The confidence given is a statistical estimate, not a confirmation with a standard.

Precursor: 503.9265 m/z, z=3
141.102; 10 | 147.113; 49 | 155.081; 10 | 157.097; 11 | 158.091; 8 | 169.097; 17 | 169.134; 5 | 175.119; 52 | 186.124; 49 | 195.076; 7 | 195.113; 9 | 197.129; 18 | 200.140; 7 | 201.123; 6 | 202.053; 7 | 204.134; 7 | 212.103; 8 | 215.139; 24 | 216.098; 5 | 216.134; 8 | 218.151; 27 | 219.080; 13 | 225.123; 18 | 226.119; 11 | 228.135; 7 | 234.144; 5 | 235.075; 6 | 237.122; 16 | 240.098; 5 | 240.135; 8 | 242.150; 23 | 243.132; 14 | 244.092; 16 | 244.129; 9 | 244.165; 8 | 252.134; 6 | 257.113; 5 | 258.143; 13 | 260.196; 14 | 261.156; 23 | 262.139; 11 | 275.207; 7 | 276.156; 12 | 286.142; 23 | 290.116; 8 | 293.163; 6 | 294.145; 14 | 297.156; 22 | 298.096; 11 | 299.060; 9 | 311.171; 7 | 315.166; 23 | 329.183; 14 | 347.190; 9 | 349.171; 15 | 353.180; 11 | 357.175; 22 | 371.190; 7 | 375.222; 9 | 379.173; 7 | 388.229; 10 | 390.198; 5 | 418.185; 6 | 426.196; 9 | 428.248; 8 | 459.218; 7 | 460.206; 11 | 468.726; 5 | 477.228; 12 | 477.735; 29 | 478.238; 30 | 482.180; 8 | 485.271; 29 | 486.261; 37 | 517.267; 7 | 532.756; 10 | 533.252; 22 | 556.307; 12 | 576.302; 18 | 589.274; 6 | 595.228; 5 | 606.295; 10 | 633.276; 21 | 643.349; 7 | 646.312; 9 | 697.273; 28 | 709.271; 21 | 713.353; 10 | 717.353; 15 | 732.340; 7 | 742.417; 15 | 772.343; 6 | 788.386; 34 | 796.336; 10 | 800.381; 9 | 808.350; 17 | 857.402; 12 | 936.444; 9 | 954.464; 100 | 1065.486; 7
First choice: GKELQPGSHVQSDK [0.99]
Error: -0.4 ppm
Share of listed intensity explained: 38%
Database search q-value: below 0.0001
Measured neutral mass: 1508.758 Da
Order not fixed by the main ion series: G1-K2
Peak identities: 147.113: y1 | 169.097: b2-NH3 | 186.124: b2 | 244.129: y2-H2O | 262.139: y2 | 297.156: b3-H2O | 315.166: b3 | 349.171: y3 | 353.180: internal ELQ-H2O | 371.190: internal ELQ | 379.173: internal PGSH | 428.248: b4 | 459.218: y4-H2O | 460.206: y4-NH3 | 468.726: y9-H2O++ | 477.228: y4 | 477.735: y9++ | 478.238: internal PGSHV | 517.267: b10++ | 532.756: y10-H2O++ | 533.252: y10-NH3++ | 556.307: b5 | 576.302: y5 | 606.295: internal PGSHVQ | 713.353: y6 | 800.381: y7 | 857.402: y8 | 936.444: y9-H2O | 954.464: y9 | 1065.486: y10-NH3

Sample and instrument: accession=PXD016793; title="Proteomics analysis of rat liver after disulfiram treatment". Organism: Rattus norvegicus. Experimental condition: strain: Sprague-Dawley; material: liver; treatment: none (standard diet alone); dose: 0 mg/kg body weight; medium: standard diet; time: 12 weeks. Proteins were digested with trypsin. The spectra come from Q Exactive, and fragmentation was by HCD.